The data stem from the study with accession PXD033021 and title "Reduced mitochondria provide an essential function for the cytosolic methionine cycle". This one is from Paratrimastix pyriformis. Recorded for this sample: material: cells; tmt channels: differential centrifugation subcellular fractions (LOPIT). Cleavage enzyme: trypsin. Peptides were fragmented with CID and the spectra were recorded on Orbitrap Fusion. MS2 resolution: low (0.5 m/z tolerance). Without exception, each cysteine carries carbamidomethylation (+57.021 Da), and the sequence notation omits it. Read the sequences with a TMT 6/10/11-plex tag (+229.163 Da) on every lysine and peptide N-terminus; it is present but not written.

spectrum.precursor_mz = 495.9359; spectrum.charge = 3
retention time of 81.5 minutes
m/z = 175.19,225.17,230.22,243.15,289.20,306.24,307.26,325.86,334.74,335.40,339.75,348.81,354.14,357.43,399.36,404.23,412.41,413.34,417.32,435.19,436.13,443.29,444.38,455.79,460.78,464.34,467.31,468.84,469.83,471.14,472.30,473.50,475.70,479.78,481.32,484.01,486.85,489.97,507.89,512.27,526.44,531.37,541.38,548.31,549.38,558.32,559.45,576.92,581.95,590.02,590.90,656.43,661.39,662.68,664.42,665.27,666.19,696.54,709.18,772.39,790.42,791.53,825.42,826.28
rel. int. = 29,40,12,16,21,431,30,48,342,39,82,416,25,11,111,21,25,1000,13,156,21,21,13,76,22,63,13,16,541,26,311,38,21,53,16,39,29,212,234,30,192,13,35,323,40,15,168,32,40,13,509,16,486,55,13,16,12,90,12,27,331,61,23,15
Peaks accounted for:
  175.19 y1 +R
  306.24 y2 +M
  435.19 y3 +E
  548.31 y4 +L
  661.39 y5 +L
  790.42 y6 +E
  464.34 y7²⁺ +H
  507.89 y8²⁺ +S
  472.30 b2 +LE
  559.45 b3 +S
  696.54 b4 +H
  348.81 b4²⁺
  825.42 b5 +E
  413.34 b5²⁺
  469.83 b6²⁺ +L
  526.44 b7²⁺ +L
  590.90 b8²⁺ +E
  772.39 y6-H2O
  541.38 b3-H2O
  339.75 b4-H2O²⁺
  489.97 parent-H2O³⁺
  436.13 y3 isotope
  473.50 b2 isotope
  549.38 y4 isotope
  791.53 y6 isotope
  826.28 b5 isotope
What it could be:
1. LESHELLEMR - near certain
Formula: C61[13C]4H109N16[15N]O20S; Explained intensity: 81%; Bond coverage: 8 of 9; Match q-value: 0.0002; Protein: Clathrin heavy chain (PAPYR_10260, A0ABQ8U846); Residues: 1511-1520; Species: Paratrimastix pyriformis; Neutral mass: 1484.786 Da; Order taken from the database: L1-E2